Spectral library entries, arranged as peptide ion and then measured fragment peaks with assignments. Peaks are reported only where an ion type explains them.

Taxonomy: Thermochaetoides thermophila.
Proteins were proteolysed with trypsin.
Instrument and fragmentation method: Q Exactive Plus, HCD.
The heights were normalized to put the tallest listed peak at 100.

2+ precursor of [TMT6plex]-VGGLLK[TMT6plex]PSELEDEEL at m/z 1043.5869
230.169/69 = cleaved tag, 243.133/6 = y2-H2O,
245.076/4 = internal-ED, 301.243/17 = a1,
314.134/2 = internal-PSE, 329.237/27 = b1,
386.259/11 = b2, 427.218/4 = internal-PSEL,
443.281/9 = b3, 471.351/3 = internal-LK[TMT6plex],
528.369/5 = a4, 556.261/3 = internal-PSELE,
556.364/22 = b4, 562.381/3 = b7^2,
605.899/7 = b8^2, 606.402/7 = b8^2 M+1,
669.446/19 = b5, 670.417/38 = b9^2,
671.288/7 = internal-PSELED, 726.962/19 = b10^2,
791.483/33 = b11^2, 839.993/4 = b12-H2O^2,
848.996/100 = b12^2, 913.517/49 = b13^2,
978.038/46 = b14^2, 998.712/6 = a6,
1026.706/43 = b6, 1034.581/23 = parent-H2O^2,
1060.462/18 = y9, 1210.791/3 = b8,
1339.838/5 = b9, 1417.725/9 = y10,
1530.808/3 = y11, 1757.936/5 = y14,
1809.014/2 = b13-NH3
Assignment confidence: near certain

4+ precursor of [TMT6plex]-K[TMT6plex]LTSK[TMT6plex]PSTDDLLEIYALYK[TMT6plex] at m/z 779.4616
136.075/20 = imm. Y, 157.133/2 = internal-AL-CO,
185.128/1 = internal-AL, 207.112/3 = internal-YA-CO,
215.138/2 = internal-LT, 230.170/8 = cleaved tag,
235.107/5 = internal-YA, 243.133/3 = internal-LE,
249.158/4 = internal-IY-CO, 277.154/3 = internal-IY,
348.190/3 = internal-IYA, 376.275/32 = y1,
539.338/62 = y2, 549.342/6 = b9^3,
587.683/26 = b10^3, 623.427/5 = b5^2,
625.377/27 = b11^3, 652.422/44 = y3,
663.072/37 = b12^3, 706.086/100 = b13^3,
723.459/48 = y4, 743.781/19 = b14^3,
798.134/4 = b15^3, 821.814/2 = b16^3,
823.506/8 = b9^2, 881.020/24 = b10^2,
886.522/37 = y5, 937.562/25 = b11^2,
994.105/21 = b12^2, 999.603/7 = y6,
1049.614/3 = b13-H2O^2, 1058.625/93 = b13^2,
1115.167/27 = b14^2, 1128.648/7 = y7,
1196.705/4 = b15^2, 1232.220/5 = b16^2
Assignment confidence: very likely

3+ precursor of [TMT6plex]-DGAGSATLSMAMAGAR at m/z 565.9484
104.053/12 = imm. M, 158.092/4 = y1-NH3,
175.090/4 = internal-MA-CO, 175.119/16 = y1,
183.112/2 = internal-LS-H2O, 191.085/6 = internal-SM-CO,
201.123/4 = internal-LS, 203.085/4 = internal-MA,
219.079/5 = internal-SM, 229.129/3 = y2-NH3,
230.170/11 = cleaved tag, 246.155/3 = y2,
286.151/6 = y3-NH3, 290.116/6 = internal-SMA,
303.177/16 = y3, 345.197/3 = b1,
357.187/7 = y4-NH3, 374.214/23 = y4,
402.218/3 = b2, 473.255/11 = b3,
488.227/3 = y5-NH3, 505.254/43 = y5,
530.276/21 = b4, 576.291/78 = y6,
589.314/7 = a5, 599.298/20 = b5-H2O,
617.308/46 = b5, 660.351/10 = a6,
670.336/7 = b6-H2O, 688.346/60 = b6,
707.332/45 = y7, 761.398/7 = a7,
771.383/58 = b7-H2O, 776.355/4 = y8-H2O,
789.393/53 = b7, 794.364/100 = y8,
884.467/3 = b8-H2O, 889.438/3 = y9-H2O,
902.478/6 = b8, 907.448/17 = y9,
971.499/20 = b9-H2O, 989.510/8 = b9,
1008.500/5 = y10
Assignment confidence: near certain

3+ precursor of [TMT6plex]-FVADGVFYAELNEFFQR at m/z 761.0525
120.080/75 = imm. F, 136.075/81 = imm. Y,
175.118/16 = y1, 201.086/7 = internal-AE,
207.112/7 = internal-YA-CO, 226.082/4 = internal-NE-H2O,
228.133/3 = internal-LN, 230.169/13 = cleaved tag,
235.107/7 = internal-YA, 244.091/6 = internal-NE,
276.133/3 = internal-FQ, 283.143/12 = internal-FY-CO,
286.150/4 = y2-NH3, 303.176/6 = y2,
311.137/6 = internal-FY, 357.176/6 = internal-ELN,
364.148/7 = internal-YAE, 377.238/8 = b1,
382.175/3 = internal-FYA, 391.161/3 = internal-NEF,
433.217/4 = y3-NH3, 450.245/15 = y3,
476.306/12 = b2, 547.343/13 = b3,
580.288/2 = y4-NH3, 597.313/26 = y4,
662.369/34 = b4, 691.398/3 = a5,
708.344/4 = y5-H2O, 719.390/54 = b5,
726.356/15 = y5, 790.465/15 = a6,
800.448/3 = b6-H2O, 818.459/100 = b6,
822.389/2 = y6-H2O, 823.371/9 = y6-NH3,
840.398/57 = y6, 936.457/2 = y7-NH3,
937.533/11 = a7, 953.482/39 = y7,
965.527/95 = b7, 1064.517/5 = y8-H2O,
1065.501/7 = y8-NH3, 1082.523/40 = y8,
1100.596/4 = a8, 1128.589/14 = b8,
1153.559/39 = y9, 1199.626/8 = b9,
1299.603/3 = y10-NH3, 1300.615/3 = y10-NH3 M+1,
1316.621/17 = y10, 1328.663/7 = b10,
1463.694/5 = y11
Assignment confidence: near certain